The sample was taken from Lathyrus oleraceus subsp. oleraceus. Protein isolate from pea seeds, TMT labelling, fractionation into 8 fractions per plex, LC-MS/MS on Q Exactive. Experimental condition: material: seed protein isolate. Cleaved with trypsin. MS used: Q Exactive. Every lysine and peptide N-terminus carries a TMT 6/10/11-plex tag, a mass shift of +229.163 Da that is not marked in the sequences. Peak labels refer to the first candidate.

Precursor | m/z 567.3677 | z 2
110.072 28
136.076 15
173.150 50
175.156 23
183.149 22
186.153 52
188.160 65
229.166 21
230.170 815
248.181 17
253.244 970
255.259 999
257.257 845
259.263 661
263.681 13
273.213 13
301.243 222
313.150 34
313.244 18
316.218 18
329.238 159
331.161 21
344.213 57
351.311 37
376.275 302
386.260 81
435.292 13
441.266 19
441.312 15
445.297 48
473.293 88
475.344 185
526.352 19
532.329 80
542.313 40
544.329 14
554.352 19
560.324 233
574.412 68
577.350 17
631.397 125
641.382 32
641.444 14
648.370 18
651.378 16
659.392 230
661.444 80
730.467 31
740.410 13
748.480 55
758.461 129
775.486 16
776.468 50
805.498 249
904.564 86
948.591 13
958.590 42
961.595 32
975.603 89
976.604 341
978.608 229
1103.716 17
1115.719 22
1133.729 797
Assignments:
376.275  y1
475.344  y2
574.412  y3
661.444  y4
748.480  y5
805.498  y6
329.238  b1
386.260  b2
473.293  b3
560.324  b4
659.392  b5
758.461  b6
730.467  y5-H2O
542.313  b4-H2O
641.382  b5-H2O
301.243  a1
445.297  a3
532.329  a4
631.397  a5
1133.729  parent
331.161  internal-GSSV
230.170  intact tag
Peptide call: VGSSVVK - almost certain
Chemical formula: C45[13C]8H94N10[15N]2O14 | Explained intensity: 45% | Bond coverage: 6 of 6